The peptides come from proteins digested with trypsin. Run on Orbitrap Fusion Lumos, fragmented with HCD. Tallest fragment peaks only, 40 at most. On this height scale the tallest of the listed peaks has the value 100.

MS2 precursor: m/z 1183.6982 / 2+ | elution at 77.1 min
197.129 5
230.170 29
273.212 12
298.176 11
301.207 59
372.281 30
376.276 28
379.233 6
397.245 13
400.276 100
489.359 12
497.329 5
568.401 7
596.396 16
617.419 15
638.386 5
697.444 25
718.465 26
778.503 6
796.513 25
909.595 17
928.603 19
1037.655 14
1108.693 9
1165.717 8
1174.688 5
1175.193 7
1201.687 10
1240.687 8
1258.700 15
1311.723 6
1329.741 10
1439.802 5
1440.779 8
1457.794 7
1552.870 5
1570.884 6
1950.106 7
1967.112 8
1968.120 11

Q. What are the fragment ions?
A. 197.129 (VP internal), 230.170 (tag ion), 273.212 (a1), 298.176 (PVT internal), 301.207 (b1), 372.281 (a2), 376.276 (y1), 397.245 (VPVT internal), 400.276 (b2), 489.359 (y2), 497.329 (b3), 568.401 (a4), 596.396 (b4), 617.419 (y3), 638.386 (PVTVIQ internal), 697.444 (b5), 718.465 (y4), 778.503 (b6-H2O), 796.513 (b6), 909.595 (b7), 928.603 (y6), 1037.655 (b8), 1108.693 (b9), 1165.717 (b10), 1174.688 (parent-H2O++), 1175.193 (parent-NH3++), 1201.687 (y8), 1240.687 (y9-H2O), 1258.700 (y9), 1311.723 (y10-H2O), 1329.741 (y10), 1440.779 (y11-NH3), 1457.794 (y11), 1552.870 (y12-H2O), 1570.884 (y12), 1950.106 (y16-NH3), 1967.112 (y16), 1968.120 (y16 iso1)

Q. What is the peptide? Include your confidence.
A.
#1 (+229.16)-AVPVTVIQAGP(+15.99)C(+57.02)PITQIK(+229.16), high, 85%
#2 something unlisted, very low, 15%

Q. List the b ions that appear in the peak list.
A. b1, b2, b3, b4, b5, b6, b7, b8, b9 and b10.

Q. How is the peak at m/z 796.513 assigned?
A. m/z 796.513: b6, the first 6 residues (AVPVTV), charge 1+.

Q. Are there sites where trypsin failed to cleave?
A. None.

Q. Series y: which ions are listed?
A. y1, y2, y3, y4, y6, y8, y9, y10, y11, y12 and y16.